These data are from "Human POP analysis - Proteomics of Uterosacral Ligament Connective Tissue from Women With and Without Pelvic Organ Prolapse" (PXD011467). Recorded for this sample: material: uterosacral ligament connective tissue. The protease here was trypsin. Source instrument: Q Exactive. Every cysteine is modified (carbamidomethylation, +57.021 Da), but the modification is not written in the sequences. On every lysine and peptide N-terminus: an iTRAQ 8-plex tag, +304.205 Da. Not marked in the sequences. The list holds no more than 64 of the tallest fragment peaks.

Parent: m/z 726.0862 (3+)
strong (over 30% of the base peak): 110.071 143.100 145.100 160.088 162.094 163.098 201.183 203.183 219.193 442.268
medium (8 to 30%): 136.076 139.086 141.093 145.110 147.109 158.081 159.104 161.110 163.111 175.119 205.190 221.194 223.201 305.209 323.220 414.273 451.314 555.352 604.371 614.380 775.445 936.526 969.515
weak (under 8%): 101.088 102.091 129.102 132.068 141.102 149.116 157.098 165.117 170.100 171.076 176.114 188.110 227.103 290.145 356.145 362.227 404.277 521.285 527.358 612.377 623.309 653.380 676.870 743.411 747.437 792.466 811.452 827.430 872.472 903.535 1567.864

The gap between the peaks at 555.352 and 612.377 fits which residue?
The residue matching the gap of 57.025 is glycine (G), residue mass 57.021.

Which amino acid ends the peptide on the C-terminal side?
Lysine, K.

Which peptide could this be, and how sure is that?
HLGYKPEEYK (99%)

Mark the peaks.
{"110.07": "Imm-H", "136.08": "Imm-Y", "305.21": "whole tag", "356.15": "PEE internal", "414.27": "a1", "442.27": "b1", "451.31": "y1", "527.36": "a2", "555.35": "b2", "604.37": "b5++", "612.38": "b3", "614.38": "y2", "743.41": "y3", "747.44": "a4", "775.45": "b4", "811.45": "y8++", "872.47": "y4", "969.52": "y5"}

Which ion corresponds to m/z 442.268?
That's b1 at m/z 442.268, in other words the first residue (H), charge 1+.